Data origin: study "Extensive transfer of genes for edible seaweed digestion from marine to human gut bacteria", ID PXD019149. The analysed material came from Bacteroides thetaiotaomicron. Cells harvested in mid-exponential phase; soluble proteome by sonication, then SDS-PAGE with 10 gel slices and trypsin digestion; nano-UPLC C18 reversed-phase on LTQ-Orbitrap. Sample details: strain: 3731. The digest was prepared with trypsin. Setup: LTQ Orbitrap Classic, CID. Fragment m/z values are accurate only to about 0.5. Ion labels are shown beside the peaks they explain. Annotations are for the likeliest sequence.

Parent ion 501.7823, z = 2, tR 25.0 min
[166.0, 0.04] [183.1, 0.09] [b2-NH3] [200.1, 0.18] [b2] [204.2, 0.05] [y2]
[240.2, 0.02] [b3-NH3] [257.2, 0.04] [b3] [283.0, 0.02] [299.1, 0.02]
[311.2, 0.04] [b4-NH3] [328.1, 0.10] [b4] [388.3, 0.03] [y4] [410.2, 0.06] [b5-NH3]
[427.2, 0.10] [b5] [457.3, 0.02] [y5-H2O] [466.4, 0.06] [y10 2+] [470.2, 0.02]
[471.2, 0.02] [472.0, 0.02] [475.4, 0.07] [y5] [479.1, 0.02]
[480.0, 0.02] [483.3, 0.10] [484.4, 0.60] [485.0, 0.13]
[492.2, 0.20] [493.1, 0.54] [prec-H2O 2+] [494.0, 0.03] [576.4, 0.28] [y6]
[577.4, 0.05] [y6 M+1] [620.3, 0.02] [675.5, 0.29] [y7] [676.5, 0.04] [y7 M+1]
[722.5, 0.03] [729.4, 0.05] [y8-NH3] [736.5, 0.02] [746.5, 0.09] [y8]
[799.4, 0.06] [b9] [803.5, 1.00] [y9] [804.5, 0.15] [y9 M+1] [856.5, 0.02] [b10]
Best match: AQGAVTSALGK [confident]
Chemical formula: C42H75N13O15 | Calculated monoisotopic mass: 1001.5506 Da | Cleavages seen: 9 of 10 | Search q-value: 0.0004